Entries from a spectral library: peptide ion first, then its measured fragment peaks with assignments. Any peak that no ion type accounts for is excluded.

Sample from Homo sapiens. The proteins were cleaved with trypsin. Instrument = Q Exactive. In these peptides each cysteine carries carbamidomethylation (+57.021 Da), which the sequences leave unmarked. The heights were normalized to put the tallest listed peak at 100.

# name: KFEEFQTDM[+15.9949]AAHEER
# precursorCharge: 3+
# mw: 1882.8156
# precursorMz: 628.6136
(1075.4384;20) (y9), (1025.4482;19) (b8), (1011.4412;33) (y9-CH4SO), (974.3878;16) (y8)
(910.3913;18) (y8-CH4SO), (859.3643;14) (y7), (712.3383;38) (y6), (681.3196;15) (b5)
(641.2975;46) (y5), (607.2795;18) (p-CH4SO 3+), (593.7416;12) (y10-NH3 2+), (570.2625;76) (y4)
(433.2044;44) (y3), (406.1602;27) (int FEE), (321.1516;13) (y5 2+), (304.1617;49) (y2)
(285.6351;31) (y4 2+), (277.1174;37) (y4-NH3 2+), (259.1144;21) (b4-NH3 2+), (175.1189;58) (y1)
(120.0809;100) (immonium F), (110.0716;46) (immonium H)
$$$$
Certainty: near certain